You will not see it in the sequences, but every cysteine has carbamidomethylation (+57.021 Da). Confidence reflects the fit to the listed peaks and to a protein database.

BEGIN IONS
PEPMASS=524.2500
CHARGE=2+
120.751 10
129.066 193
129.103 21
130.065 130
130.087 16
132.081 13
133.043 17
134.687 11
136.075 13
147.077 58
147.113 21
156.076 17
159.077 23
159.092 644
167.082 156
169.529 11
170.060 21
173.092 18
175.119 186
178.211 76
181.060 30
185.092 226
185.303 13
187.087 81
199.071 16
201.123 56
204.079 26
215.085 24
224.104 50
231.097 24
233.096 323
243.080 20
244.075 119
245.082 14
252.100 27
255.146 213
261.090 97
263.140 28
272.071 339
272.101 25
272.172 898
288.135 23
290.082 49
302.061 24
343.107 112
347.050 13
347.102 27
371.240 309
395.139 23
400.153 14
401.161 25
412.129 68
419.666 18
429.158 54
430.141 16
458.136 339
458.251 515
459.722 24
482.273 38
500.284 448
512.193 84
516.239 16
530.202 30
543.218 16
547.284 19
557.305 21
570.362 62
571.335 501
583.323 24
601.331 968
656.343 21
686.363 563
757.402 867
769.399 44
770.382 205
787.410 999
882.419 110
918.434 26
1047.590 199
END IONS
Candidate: EMWTEVPR (confidence 0.99)
Molecular formula: C46H70N12O14S | Theoretical neutral mass: 1046.4855 Da | Precursor mass error: -0.1 ppm | Share of listed intensity explained: 50% | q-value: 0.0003 | From protein: Small nuclear ribonucleoprotein Sm D2 (LOC118270441, A0A2H1VJ16) | Position in protein: 72-79 | Precursor neutral mass: 1046.485 Da | Order taken from the database: none
Annotation: 159.092 [immonium W] | 175.119 [y1] | 231.097 [internal TE] | 233.096 [a2] | 243.080 [b2-H2O] | 255.146 [y2-NH3] | 261.090 [b2] | 272.172 [y2] | 288.135 [internal WT] | 371.240 [y3] | 429.158 [b3-H2O] | 459.722 [y7++] | 482.273 [y4-H2O] | 500.284 [y4] | 530.202 [b4-H2O] | 583.323 [y5-H2O] | 601.331 [y5] | 769.399 [y6-H2O] | 770.382 [y6-NH3] | 787.410 [y6]

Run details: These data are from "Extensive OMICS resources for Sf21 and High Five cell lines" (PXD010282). The study covers Spodoptera frugiperda and Trichoplusia ni. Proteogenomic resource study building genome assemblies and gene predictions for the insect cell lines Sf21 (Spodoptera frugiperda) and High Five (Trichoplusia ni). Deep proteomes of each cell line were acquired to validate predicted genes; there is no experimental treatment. The sample: strain: High Five; material: cells; extract: tryptic peptides, high pH reversed-phase prefractionated; method: MaxQuant Andromeda peak list, HCD FTMS. The enzyme used for digestion was trypsin. Fragment peaks have been charge-reduced to 1+ wherever their charge could be determined.